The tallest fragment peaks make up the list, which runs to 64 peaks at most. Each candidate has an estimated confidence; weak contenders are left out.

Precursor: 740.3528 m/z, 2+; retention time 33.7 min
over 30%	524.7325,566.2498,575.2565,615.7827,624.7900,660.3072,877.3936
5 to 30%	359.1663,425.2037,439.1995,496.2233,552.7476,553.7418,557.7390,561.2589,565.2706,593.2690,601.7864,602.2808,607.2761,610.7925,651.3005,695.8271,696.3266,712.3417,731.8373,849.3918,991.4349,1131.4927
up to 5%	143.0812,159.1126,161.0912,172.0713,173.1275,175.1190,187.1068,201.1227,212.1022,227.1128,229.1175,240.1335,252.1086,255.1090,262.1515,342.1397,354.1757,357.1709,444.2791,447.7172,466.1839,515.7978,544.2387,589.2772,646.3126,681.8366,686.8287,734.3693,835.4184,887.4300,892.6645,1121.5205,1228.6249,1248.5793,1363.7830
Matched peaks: 566.2498 -> b10-H2O(2+); 660.3072 -> b12(2+); 575.2565 -> b10(2+); 524.7325 -> b9(2+); 624.7900 -> b11(2+); 877.3936 -> b7; 615.7827 -> b11-H2O(2+); 496.2233 -> b8(2+); 593.2690 -> b5; 439.1995 -> b7(2+); 696.3266 -> b13(2+) isotope; 651.3005 -> b12-H2O(2+); 695.8271 -> b13(2+); 991.4349 -> b8; 359.1663 -> b3; 565.2706 -> a5; 1131.4927 -> b10-H2O; 731.8373 -> p-NH3(2+); 887.4300 -> y9; 227.1128 -> b2-NH3; 143.0812 -> y2-H2O; 1248.5793 -> b11; 686.8287 -> b13-H2O(2+); 252.1086 -> int HN; 342.1397 -> b3-NH3; 173.1275 -> int TV-CO; 161.0912 -> y2; 201.1227 -> int TV; 172.0713 -> int NG
Shortlist:
- SRDYAFHNGTVAAA: confident, 99%
Modified residues: none | Formula: C64H94N20O21 | Explained intensity: 73% | Cleavages seen: 9 of 13 | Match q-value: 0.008 | Neutral mass: 1478.691 Da

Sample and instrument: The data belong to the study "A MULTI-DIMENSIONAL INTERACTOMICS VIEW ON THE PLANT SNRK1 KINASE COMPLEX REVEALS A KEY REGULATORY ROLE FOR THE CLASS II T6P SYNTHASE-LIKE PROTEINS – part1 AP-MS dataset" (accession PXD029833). Source species: Arabidopsis thaliana. The digest was prepared with trypsin.